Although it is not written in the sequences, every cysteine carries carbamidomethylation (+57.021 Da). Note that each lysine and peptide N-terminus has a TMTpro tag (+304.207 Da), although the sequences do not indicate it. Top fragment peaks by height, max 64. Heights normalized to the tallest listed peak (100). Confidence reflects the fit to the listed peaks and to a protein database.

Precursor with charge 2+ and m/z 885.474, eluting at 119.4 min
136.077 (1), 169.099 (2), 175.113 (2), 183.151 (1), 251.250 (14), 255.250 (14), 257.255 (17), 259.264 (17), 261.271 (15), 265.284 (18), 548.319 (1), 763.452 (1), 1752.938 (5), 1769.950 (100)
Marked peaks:
mz,ion
136.077,Y immonium
548.319,y4
Proposed sequence: SMNQAICIPLYR
Probability correct: 0.60
Runners-up: other (0.40)
Observed mass: 1768.933 Da

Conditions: The sample was prepared from Cricetulus griseus. Cleavage enzyme: trypsin. For these measurements the instrument was timsTOF Pro.